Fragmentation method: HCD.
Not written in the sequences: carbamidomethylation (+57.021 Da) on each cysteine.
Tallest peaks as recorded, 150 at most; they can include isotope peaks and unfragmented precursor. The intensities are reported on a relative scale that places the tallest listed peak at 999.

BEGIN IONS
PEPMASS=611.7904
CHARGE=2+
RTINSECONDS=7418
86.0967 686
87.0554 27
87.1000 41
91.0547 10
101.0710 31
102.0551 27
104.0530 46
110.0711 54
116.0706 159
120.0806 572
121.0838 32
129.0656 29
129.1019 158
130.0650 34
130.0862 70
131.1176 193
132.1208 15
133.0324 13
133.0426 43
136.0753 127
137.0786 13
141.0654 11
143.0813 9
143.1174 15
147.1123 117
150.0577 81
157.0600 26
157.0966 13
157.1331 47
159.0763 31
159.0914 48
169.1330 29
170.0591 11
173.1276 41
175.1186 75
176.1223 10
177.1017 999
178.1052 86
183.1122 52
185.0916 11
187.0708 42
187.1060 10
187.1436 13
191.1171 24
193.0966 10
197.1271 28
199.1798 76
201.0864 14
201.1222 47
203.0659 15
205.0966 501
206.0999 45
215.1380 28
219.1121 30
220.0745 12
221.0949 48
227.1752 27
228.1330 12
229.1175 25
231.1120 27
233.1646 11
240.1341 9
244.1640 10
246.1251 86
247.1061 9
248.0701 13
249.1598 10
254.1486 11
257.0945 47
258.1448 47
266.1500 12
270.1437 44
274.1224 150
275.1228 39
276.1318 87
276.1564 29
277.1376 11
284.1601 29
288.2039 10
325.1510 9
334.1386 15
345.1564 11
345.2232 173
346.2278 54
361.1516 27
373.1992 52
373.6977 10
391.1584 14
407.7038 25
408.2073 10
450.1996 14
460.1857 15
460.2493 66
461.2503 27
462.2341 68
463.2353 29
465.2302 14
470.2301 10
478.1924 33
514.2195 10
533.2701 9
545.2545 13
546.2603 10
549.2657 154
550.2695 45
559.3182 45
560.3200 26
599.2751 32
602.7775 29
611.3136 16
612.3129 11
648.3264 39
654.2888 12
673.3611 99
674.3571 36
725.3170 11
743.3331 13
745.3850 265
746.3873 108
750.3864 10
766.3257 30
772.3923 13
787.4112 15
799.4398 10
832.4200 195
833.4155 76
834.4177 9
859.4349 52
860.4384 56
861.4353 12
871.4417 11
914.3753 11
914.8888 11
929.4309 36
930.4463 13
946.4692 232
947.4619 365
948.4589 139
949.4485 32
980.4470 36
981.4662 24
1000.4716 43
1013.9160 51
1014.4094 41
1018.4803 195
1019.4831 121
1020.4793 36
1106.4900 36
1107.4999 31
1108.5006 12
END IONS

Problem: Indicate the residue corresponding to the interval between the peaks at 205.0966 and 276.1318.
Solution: The match is alanine (A): gap 71.0352, residue mass 71.0371.

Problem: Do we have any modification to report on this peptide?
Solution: Nope.

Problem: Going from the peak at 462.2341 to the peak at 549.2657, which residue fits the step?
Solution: The gap amounts to 87.0316; the matching residue is serine (S) at residue mass 87.0320.

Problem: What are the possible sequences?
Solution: GFADSPVSWEK (prob. 99%)

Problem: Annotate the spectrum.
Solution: imm. E 102.06, imm. F 120.08, imm. F M+1 121.08, y1-H2O 129.10, y1-NH3 130.09, y1 147.11, internal SP-CO 157.10, internal AD-CO 159.08, imm. W 159.09, internal PV-CO 169.13, a2 177.10, a2 M+1 178.11, internal SP 185.09, internal AD 187.07, internal VS 187.11, internal FA-CO 191.12, internal PV 197.13, internal DS 203.07, b2 205.10, b2 M+1 206.10, internal FA 219.11, y2-H2O 258.14, internal SPV-H2O 266.15, b3 276.13, y2 276.16, b3 M+1 277.14, internal SPV 284.16, internal FAD 334.14, y6++ 373.20, y6++ M+1 373.70, b4 391.16, y7-H2O++ 407.70, y7-H2O++ M+1 408.21, a5 450.20, b5-H2O 460.19, y3 462.23, y3 M+1 463.24, b5 478.19, y4 549.27, y4 M+1 550.27, parent-H2O++ 602.78, y5 648.33, b8-H2O 743.33, y6 745.39, y6 M+1 746.39, y7 832.42, y9-H2O 1000.47, y9 1018.48, y9 M+1 1019.48, y9 M+2 1020.48

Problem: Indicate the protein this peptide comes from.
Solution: Ribonuclease P protein subunit p40 (RPP40, O75818), residues 316 to 326.

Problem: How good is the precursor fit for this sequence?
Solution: Expected m/z 611.7906; deviation -0.3 ppm.

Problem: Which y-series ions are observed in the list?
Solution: y1, y2, y3, y4, y5, y6, y7 and y9.

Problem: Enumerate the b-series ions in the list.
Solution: b2, b3, b4 and b5.